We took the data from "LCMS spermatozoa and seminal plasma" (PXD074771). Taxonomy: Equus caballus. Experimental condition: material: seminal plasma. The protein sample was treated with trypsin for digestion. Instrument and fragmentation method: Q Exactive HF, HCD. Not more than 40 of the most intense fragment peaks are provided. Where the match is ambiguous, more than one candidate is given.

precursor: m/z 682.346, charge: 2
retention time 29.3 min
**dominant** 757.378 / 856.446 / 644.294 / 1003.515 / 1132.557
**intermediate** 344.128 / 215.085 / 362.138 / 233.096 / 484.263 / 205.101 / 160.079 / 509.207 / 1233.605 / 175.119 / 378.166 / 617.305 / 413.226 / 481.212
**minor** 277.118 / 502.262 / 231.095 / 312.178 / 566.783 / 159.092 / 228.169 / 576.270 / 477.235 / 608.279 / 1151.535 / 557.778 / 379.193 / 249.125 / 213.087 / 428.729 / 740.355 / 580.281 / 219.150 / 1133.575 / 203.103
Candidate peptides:
* VIPDSVQESSFR - 60%
Precursor neutral mass: 1362.677 Da
Fragment ions:
175.119  y1
576.270  y10(2+)
608.279  y5-17
1151.535  y10
Probably mixed in: MTEFVLC(cam)ATHR/2 at m/z 682.83, with b2 233.096, y2 312.178, b3 362.138, y3 413.226, y4 484.263, b4 509.207, y5 644.294, y6 757.378, y7 856.446, y8 1003.515, y9 1132.557, y10 1233.605